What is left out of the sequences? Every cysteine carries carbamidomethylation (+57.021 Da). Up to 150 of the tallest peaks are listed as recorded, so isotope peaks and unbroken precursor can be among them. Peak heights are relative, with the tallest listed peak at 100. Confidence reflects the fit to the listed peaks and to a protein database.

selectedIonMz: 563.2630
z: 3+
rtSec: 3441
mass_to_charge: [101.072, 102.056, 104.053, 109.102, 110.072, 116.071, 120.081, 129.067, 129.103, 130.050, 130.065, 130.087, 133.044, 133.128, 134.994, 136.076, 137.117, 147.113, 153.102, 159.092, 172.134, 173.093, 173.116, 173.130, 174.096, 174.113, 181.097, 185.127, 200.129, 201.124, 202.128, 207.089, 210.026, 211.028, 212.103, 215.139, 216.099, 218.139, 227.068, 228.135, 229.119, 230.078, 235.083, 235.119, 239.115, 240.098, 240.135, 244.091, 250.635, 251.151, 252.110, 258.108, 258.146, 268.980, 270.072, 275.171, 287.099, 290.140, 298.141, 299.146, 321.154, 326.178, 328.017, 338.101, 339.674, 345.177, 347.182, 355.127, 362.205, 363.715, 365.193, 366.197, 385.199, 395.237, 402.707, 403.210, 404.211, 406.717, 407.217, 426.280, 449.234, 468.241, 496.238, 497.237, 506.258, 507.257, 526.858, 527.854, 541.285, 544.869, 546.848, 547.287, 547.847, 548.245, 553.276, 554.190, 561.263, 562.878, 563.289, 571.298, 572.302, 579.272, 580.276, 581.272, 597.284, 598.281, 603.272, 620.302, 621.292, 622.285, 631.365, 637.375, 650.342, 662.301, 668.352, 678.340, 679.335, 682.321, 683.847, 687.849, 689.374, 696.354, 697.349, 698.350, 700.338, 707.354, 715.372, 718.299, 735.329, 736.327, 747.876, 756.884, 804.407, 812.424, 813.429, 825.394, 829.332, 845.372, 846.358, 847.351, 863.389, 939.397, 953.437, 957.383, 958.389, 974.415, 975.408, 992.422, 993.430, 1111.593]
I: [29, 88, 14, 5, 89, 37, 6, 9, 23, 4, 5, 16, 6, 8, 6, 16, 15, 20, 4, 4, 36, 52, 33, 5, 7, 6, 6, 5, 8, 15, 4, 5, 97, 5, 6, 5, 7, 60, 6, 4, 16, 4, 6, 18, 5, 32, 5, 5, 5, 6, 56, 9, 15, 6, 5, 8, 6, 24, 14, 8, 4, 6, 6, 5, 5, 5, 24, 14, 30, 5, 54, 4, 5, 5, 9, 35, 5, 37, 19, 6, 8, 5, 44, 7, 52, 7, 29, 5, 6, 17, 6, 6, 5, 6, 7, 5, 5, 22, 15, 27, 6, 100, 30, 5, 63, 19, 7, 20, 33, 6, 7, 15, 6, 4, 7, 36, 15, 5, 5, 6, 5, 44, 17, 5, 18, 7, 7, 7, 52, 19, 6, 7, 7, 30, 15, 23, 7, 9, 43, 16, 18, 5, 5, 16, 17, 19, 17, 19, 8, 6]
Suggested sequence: HNLMTVEQNN(+0.98)GSSQK
Estimated confidence: more likely than not
Not ruled out: HNLMTVEQN(+0.98)NGSSQK - less likely
Same sequence; the site is what is uncertain.
Observed mass: 1686.767 Da
Annotation for the first candidate:
* 101.072 = imm(Q)
* 102.056 = imm(E)
* 104.053 = imm(M)
* 110.072 = imm(H)
* 129.103 = y1-H2O
* 130.087 = y1-NH3
* 147.113 = y1
* 173.093 = y3-NH3++
* 173.130 = internal TV-CO
* 201.124 = internal TV
* 202.128 = internal TV iso1
* 216.099 = internal SQ
* 228.135 = internal NL
* 229.119 = internal VE
* 230.078 = internal NN(+0.98)
* 235.083 = b2-NH3
* 240.098 = internal EQ-H2O
* 252.110 = b2
* 258.108 = internal EQ
* 258.146 = y2-NH3
* 275.171 = y2
* 287.099 = internal NN(+0.98)G
* 290.140 = b5-H2O++
* 339.674 = b6-H2O++
* 345.177 = y3-NH3
* 347.182 = b3-H2O
* 362.205 = y3
* 365.193 = b3
* 366.197 = b3 iso1
* 449.234 = y4
* 468.241 = a4
* 496.238 = b4
* 497.237 = b4 iso1
* 506.258 = y5
* 507.257 = y5 iso1
* 579.272 = b5-H2O
* 580.276 = b5-H2O iso1
* 597.284 = b5
* 603.272 = y6-H2O
* 621.292 = y6
* 662.301 = y12++
* 668.352 = a6
* 678.340 = b6-H2O
* 696.354 = b6
* 718.299 = y7-NH3
* 735.329 = y7
* 736.327 = y7 iso1
* 825.394 = b7
* 845.372 = y8-H2O
* 846.358 = y8-NH3
* 863.389 = y8
* 974.415 = y9-H2O
* 992.422 = y9
* 993.430 = y9 iso1

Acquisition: Sample from Homo sapiens. Sample details: material: cultured cells; method: SILAC triplex (light, medium, heavy), Q Exactive HCD DDA; mixed cell types: embryonic stem cells, embryonic stem cell-derived MSC, bone marrow-derived MSC; extract: nuclear protein fraction; fraction: 3. The proteins had been digested by trypsin. Fragment ions were generated by HCD.